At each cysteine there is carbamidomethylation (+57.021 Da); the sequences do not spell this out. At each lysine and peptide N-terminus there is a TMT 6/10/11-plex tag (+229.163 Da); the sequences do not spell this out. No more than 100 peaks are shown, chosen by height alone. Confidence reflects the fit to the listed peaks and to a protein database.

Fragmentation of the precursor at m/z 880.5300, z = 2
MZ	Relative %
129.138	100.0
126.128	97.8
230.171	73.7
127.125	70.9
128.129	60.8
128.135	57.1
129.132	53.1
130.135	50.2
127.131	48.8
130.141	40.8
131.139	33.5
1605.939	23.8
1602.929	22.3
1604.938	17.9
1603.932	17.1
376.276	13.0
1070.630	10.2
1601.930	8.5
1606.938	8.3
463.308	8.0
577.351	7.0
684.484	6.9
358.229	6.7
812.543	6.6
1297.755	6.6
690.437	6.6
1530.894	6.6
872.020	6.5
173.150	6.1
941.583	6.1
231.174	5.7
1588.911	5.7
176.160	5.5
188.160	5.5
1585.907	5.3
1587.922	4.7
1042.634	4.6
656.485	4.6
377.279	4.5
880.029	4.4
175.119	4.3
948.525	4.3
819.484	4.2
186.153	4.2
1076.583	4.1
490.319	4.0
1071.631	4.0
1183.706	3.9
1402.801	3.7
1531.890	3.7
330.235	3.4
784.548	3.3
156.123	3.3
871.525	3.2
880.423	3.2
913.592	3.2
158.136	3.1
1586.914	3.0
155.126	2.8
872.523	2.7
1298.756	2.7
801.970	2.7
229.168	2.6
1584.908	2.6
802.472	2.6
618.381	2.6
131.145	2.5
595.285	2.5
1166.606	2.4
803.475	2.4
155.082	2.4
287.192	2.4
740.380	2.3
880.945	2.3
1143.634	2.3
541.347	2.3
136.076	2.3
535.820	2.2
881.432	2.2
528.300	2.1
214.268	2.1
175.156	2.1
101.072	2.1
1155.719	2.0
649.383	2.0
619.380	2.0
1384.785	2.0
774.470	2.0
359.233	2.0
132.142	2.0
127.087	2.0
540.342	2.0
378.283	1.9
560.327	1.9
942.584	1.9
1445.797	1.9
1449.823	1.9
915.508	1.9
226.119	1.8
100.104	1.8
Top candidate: PKQEELNSK
Probability correct: 99%
Mass error: +0.3 ppm
Bonds covered: 7 of 8
Protein's organism: Mus musculus
Neutral mass: 1759.045 Da
Marked peaks: 101.072: imm Q, 126.128: reporter ion, 127.125: reporter ion, 127.131: reporter ion, 128.129: reporter ion, 128.135: reporter ion, 129.132: reporter ion, 129.138: reporter ion, 130.135: reporter ion, 130.141: reporter ion, 131.139: reporter ion, 131.145: reporter ion, 132.142: reporter ion M+1, 230.171: tag ion, 231.174: tag ion M+1, 376.276: y1, 377.279: y1 M+1, 378.283: y1 M+2, 463.308: y2, 535.820: b5²⁺, 560.327: y3-NH3, 577.351: y3, 649.383: b7²⁺, 656.485: a2, 684.484: b2, 690.437: y4, 784.548: a3, 812.543: b3, 819.484: y5, 871.525: precursor-H2O²⁺, 872.020: precursor-NH3²⁺, 872.523: precursor-NH3²⁺ M+1, 913.592: a4, 941.583: b4, 942.584: b4 M+1, 948.525: y6, 1042.634: a5, 1070.630: b5, 1071.631: b5 M+1, 1076.583: y7, 1155.719: a6, 1183.706: b6, 1297.755: b7, 1298.756: b7 M+1, 1384.785: b8

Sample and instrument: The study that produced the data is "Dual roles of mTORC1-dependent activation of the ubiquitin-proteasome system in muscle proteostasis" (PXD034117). Sample: Mus musculus. Sample details: material: skeletal muscle. Digestion protease: trypsin. The instrument was Q Exactive HF.